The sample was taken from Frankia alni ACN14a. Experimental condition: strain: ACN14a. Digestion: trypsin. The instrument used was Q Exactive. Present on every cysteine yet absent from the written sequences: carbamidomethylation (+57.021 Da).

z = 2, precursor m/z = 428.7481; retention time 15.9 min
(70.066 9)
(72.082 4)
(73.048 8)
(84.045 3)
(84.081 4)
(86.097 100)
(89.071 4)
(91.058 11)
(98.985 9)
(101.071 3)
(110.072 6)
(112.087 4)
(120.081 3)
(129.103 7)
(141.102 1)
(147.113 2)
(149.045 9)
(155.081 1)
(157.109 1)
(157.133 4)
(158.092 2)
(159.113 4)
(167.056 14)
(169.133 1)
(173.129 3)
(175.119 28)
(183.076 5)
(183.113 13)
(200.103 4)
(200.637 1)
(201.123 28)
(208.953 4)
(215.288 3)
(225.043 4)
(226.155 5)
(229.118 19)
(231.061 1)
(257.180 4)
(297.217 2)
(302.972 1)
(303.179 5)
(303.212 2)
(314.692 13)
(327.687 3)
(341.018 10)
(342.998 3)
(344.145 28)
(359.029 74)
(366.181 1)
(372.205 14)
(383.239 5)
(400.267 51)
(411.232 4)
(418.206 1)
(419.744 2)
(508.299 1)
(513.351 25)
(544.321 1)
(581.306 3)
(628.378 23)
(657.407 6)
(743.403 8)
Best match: LDDLPKR [near certain, 99%]
Modifications: none
Calculated monoisotopic mass: 855.4814 Da
Error: +0.3 ppm
Matched intensity: 60%
Backbone bonds with an ion: 6 of 6
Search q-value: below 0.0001
Protein match: 4Fe-4S ferredoxin-type domain-containing protein (FRAAL6636, Q0RBC7)
Location: 38-44
Species: Frankia alni
Stretches of unproven order: none
Fragment ions:
* 70.066 = imm. P
* 84.081 = imm. K-17
* 86.097 = imm. L/I
* 112.087 = imm. R-17
* 157.109 = y1-18
* 158.092 = y1-17
* 175.119 = y1
* 201.123 = a2
* 226.155 = int. PK
* 229.118 = b2
* 231.061 = int. DD
* 257.180 = y4^2
* 303.212 = y2
* 314.692 = y5^2
* 344.145 = b3
* 372.205 = y6^2
* 383.239 = y3-17
* 400.267 = y3
* 419.744 = precursor-18^2
* 513.351 = y4
* 628.378 = y5
* 743.403 = y6